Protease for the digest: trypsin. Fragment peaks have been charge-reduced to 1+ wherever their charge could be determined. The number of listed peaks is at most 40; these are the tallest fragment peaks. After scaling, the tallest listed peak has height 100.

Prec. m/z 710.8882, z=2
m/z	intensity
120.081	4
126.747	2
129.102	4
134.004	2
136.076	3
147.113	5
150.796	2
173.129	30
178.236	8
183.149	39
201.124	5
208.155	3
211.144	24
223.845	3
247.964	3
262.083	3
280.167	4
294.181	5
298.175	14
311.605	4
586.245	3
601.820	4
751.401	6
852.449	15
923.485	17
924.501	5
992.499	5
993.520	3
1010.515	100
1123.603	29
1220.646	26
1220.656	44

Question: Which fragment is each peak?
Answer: 147.113 y1 +K, 294.181 y2 +F, 751.401 y6, 852.449 y7 +T, 923.485 y8 +A, 1010.515 y9 +S, 1123.603 y10 +L, 1220.656 y11 +P, 201.124 b2 +SL, 298.175 b3 +P, 129.102 y1-H2O, 992.499 y9-H2O, 601.820 y11-H2O^2, 280.167 b3-H2O, 173.129 a2, 183.149 int(LP-CO), 211.144 int(LP), 120.081 immonium F

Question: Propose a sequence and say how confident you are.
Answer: SLPLSATTNEIFK - very high